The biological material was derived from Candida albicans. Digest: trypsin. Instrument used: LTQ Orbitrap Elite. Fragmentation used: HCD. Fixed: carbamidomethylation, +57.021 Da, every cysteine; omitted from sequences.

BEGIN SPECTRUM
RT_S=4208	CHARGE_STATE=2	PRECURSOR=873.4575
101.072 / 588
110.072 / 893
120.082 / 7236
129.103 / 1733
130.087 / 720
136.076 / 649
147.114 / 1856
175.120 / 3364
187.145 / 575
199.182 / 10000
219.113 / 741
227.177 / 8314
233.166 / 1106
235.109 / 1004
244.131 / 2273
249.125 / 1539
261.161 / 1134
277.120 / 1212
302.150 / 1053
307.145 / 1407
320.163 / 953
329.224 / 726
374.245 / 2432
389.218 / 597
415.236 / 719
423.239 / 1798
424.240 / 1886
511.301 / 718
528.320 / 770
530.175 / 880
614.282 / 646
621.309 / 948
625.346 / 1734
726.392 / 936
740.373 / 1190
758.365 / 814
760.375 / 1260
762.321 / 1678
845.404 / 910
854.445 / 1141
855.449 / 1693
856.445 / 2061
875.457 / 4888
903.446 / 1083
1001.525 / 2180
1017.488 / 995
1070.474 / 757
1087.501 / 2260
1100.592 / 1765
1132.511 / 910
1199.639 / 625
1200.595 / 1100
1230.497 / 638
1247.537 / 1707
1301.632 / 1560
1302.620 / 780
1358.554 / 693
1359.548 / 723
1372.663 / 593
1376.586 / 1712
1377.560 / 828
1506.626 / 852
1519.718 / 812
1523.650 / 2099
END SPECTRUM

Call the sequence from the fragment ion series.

The precursor, m/z 873.4575 with charge state 2+, has neutral mass 1744.900 Da.

y ladder (C-terminus first), start = water + proton (19.018):
y1 147.114: +128.096 = K
y2 307.145: +160.031 = C(+57.02)
y? 621.309: +314.164 = a gap that may be K + W (this step gives no order)
y? 758.365: +137.056 = H
y? 845.404: +87.039 = S
y? 1087.501: +242.097 = a gap that may be N + Q (this step gives no order)
y? 1200.595: +113.094 = L/I
y? 1301.632: +101.037 = T
y? 1372.663: +71.031 = A
y? 1519.718: +147.055 = F
The whole peptide (MH+) lies 226.19 above the last y ion, matching an open gap

b ions: N-terminus first, starting mass one proton (1.007):
b2 227.177: +226.170 = a gap consistent with L/I + L/I
b3 374.245: +147.068 = F

That gives [226.170 Da]FATL[242.097 Da]SH[314.164 Da]CK; these steps do not settle the rest. Each L may be isoleucine.

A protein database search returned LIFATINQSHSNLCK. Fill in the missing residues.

Gap 226.170 -> LI (226.168)
Gap 242.097 -> NQ (242.102)
Gap 314.164 -> SNL (314.159)
The peptide's calculated mass is 1744.893 Da.

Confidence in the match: confident, 99%
Identified fragments: y1 at 147.114 | y2 at 307.145 | y5 at 621.309 | y6 at 758.365 | y7 at 845.404 | y9 at 1087.501 | y10 at 1200.595 | y11 at 1301.632 | y12 at 1372.663 | y13 at 1519.718 | y13 2+ at 760.375 | b2 at 227.177 | b3 at 374.245 | y1-H2O at 129.103 | y1-NH3 at 130.087 | y9-NH3 at 1070.474 | b5-H2O at 528.320 | a2 at 199.182 | internal FA at 219.113 | internal IF-CO at 233.166 | internal IF at 261.161 | internal FAT-H2O at 302.150 | internal FAT at 320.163 | imm Q at 101.072 | imm H at 110.072 | imm F at 120.082